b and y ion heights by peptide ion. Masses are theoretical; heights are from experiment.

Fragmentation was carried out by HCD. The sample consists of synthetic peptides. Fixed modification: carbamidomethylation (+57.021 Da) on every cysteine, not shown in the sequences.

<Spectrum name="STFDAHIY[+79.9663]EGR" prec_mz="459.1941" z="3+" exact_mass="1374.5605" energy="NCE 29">
<x>175.119 189.087 232.140 359.152 361.183 427.681 463.200 520.714 594.248 604.213 644.772 717.297 854.356 925.393 1040.420</x>
<ab>7 21 15 4 5 51 55 49 100 42 13 51 10 6 2</ab>
<ann>"y_1" "b_2" "y_2" "y_5++" "y_3" "y_6++" "y_7++" "y_8++" "y_9++" "y_4" "y_10++" "y_5" "y_6" "y_7" "y_8"</ann>
</Spectrum>

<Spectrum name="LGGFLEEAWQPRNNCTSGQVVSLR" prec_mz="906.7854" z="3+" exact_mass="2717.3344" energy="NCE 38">
<x>171.113 175.119 228.134 288.203 375.203 375.235 474.303 573.372 701.430 745.878 746.372 758.452 794.405 845.484 858.434 946.532 951.474 986.992 1051.513 1106.562 1116.035 1172.577 1220.605 1274.622 1303.132 1334.648</x>
<ab>53 94 100 17 20 20 21 17 6 6 9 24 98 28 30 22 52 70 49 14 54 31 18 6 7 21</ab>
<ann>"b_2" "y_1" "b_3" "y_2" "b_4" "y_3" "y_4" "y_5" "y_6" "y_13++" "b_7" "y_7" "y_14++" "y_8" "y_15++" "y_9" "y_16++" "y_17++" "y_18++" "y_10" "y_19++" "y_20++" "y_11" "y_22++" "y_23++" "y_12"</ann>
</Spectrum>

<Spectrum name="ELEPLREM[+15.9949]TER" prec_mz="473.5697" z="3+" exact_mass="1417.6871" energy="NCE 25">
<x>243.134 405.209 419.198 475.740 524.266 588.788 645.330 681.287</x>
<ab>4 2 10 6 100 27 2 1</ab>
<ann>"b_2" "y_3" "y_6++" "y_7++" "y_8++" "y_9++" "y_10++" "y_5"</ann>
</Spectrum>

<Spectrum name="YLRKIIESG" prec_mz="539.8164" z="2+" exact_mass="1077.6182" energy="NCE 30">
<x>163.071 277.155 292.114 337.721 394.263 405.198 433.256 458.285 458.784 502.300 518.282 561.351 674.435 787.519 802.478 915.562 916.561</x>
<ab>54 10 22 8 25 7 9 6 100 60 3 14 46 78 13 3 48</ab>
<ann>"y_2" "b_2" "y_3" "b_5++" "b_6++" "y_4" "b_3" "y_8++" "b_7++" "b_8++" "y_5" "b_4" "b_5" "b_6" "y_7" "y_8" "b_7"</ann>
</Spectrum>

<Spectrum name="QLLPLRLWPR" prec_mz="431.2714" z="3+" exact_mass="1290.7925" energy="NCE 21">
<x>242.150 272.172 364.222 420.764 469.290 525.832 582.374</x>
<ab>2 3 1 5 100 33 7</ab>
<ann>"b_2" "y_2" "y_5++" "y_6++" "y_7++" "y_8++" "y_9++"</ann>
</Spectrum>

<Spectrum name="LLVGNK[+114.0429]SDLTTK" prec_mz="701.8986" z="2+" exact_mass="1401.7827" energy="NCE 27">
<x>147.113 227.175 248.160 326.244 349.208 383.265 453.748 462.292 497.308 510.770 539.280 577.319 588.815 645.357 664.351 739.446 826.478 906.489 941.505 1020.532 1054.589 1077.553 1155.637 1176.622 1256.684</x>
<ab>5 58 8 7 8 2 2 8 2 6 19 4 100 23 18 5 1 10 4 10 3 70 2 38 2</ab>
<ann>"y_1" "b_2" "y_2" "b_3" "y_3" "b_4" "y_7++" "y_4" "b_5" "y_8++" "y_9++" "y_5" "y_10++" "y_11++" "y_6" "b_6" "b_7" "y_7" "b_8" "y_8" "b_9" "y_9" "b_10" "y_10" "b_11"</ann>
</Spectrum>

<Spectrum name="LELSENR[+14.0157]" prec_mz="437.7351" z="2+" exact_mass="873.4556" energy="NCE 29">
<x>189.135 243.134 303.178 432.220 519.252 632.336 761.379</x>
<ab>11 45 12 6 45 100 26</ab>
<ann>"y_1" "b_2" "y_2" "y_3" "y_4" "y_5" "y_6"</ann>
</Spectrum>

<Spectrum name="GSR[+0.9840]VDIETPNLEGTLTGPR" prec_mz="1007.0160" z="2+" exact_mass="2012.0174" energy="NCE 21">
<x>272.172 302.146 329.193 401.214 430.241 516.241 543.325 629.325 644.373 701.394 758.368 830.437 856.447 859.416 934.989 943.521 1057.564 1070.511 1154.616 1183.595 1255.664 1312.638 1384.707 1470.707 1497.791 1583.791 1612.818 1684.839 1711.886</x>
<ab>4 17 13 22 10 11 5 30 2 18 31 11 4 47 4 3 3 2 100 6 53 7 41 2 8 3 17 4 5</ab>
<ann>"y_2" "b_3" "y_3" "b_4" "y_4" "b_5" "y_5" "b_6" "y_6" "y_7" "b_7" "y_8" "y_16++" "b_8" "y_17++" "y_9" "y_10" "b_10" "y_11" "b_11" "y_12" "b_12" "y_13" "b_14" "y_14" "b_15" "y_15" "b_16" "y_16"</ann>
</Spectrum>

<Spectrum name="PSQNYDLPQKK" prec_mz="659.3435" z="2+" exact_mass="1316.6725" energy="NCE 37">
<x>147.113 185.092 275.208 313.151 427.194 500.319 590.257 613.403 705.284 728.430 891.493 1005.536 1220.627</x>
<ab>24 15 38 8 9 100 9 40 12 10 12 13 12</ab>
<ann>"y_1" "b_2" "y_2" "b_3" "b_4" "y_4" "b_5" "y_5" "b_6" "y_6" "y_7" "y_8" "y_10"</ann>
</Spectrum>

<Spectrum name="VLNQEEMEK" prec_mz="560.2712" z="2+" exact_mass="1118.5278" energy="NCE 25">
<x>147.113 213.160 276.155 327.203 407.196 454.195 455.261 510.737 536.238 584.304 665.281 793.340 907.383 1020.467</x>
<ab>5 35 3 5 4 18 2 15 6 1 13 14 100 14</ab>
<ann>"y_1" "b_2" "y_2" "b_3" "y_3" "y_7++" "b_4" "y_8++" "y_4" "b_5" "y_5" "y_6" "y_7" "y_8"</ann>
</Spectrum>